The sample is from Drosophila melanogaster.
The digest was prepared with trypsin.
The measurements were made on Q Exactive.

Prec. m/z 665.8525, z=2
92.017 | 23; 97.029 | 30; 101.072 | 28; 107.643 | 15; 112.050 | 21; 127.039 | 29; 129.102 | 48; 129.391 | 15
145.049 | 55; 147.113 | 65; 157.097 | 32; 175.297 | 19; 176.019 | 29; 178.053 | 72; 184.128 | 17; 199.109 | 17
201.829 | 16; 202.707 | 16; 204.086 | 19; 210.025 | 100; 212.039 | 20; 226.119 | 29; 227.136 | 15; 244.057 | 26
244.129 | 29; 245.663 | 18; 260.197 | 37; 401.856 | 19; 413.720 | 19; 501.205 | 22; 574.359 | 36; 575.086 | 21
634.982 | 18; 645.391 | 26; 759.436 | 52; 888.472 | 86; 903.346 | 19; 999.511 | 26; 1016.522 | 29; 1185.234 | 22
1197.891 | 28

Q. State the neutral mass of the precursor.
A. Applying (m/z − 1.00728) × 2 yields 1329.690 Da.

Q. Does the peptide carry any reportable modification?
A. None to report.

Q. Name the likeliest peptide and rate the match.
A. VGSAQENAGGTVLK [99%]

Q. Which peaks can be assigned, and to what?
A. 101.072 -> immonium Q | 129.102 -> a(2) | 147.113 -> y(1) | 157.097 -> b(2) | 226.119 -> b(3)-H2O | 244.129 -> b(3) | 260.197 -> y(2) | 574.359 -> y(6) | 645.391 -> y(7) | 759.436 -> y(8) | 888.472 -> y(9) | 999.511 -> y(10)-NH3

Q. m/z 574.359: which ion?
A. You are looking at y(6) at m/z 574.359, which corresponds to the last 6 residues (GGTVLK), charge 1+.

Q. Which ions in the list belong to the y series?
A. y1, y2, y6, y7, y8 and y9.